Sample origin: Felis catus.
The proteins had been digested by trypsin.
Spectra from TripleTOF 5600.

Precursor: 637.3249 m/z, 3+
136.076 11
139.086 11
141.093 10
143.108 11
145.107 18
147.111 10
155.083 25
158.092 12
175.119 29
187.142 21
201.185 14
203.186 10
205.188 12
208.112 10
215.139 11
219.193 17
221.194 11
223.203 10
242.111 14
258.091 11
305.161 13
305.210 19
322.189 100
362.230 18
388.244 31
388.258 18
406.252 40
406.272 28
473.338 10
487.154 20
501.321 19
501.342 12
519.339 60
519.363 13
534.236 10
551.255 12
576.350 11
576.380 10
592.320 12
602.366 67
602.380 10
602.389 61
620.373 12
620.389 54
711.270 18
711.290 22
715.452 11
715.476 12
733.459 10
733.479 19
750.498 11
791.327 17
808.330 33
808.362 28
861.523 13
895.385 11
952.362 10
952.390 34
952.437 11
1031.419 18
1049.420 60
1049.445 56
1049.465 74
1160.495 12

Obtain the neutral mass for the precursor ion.
That works out to 1908.953 Da: (m/z − 1.00728) × 3.

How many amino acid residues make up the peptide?
The peptide has 14 residues.

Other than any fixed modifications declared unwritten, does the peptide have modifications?
Modified: yes (an iTRAQ 8-plex tag on the N-terminus and carbamidomethylation on C10).

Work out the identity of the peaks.
y1 +R = 175.12, y2 +F = 322.19, y4 +ND = 551.26, y5 +C[Carbamidomethyl] = 711.29, y6 +P = 808.33, y7 +S = 895.39, y8 +G = 952.39, y9 +P = 1049.45, b2 +[iTRAQ8plex]-TI = 519.34, b3 +T = 620.39, b4 +L = 733.48, b5 +Q = 861.52, y1-NH3 = 158.09, y2-NH3 = 305.16, y4-NH3 = 534.24, y6-NH3 = 791.33, y9-H2O = 1031.42, y10-NH3 = 1160.50, b2-H2O = 501.34, b3-H2O = 602.38, b4-H2O = 715.48, internal-PGS = 242.11, cleaved tag = 305.21

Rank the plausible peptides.
[iTRAQ8plex]-TITLQPGSPC[Carbamidomethyl]NDFR (99%)

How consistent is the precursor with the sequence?
The error is -7.4 ppm, given a calculated m/z of 637.3296.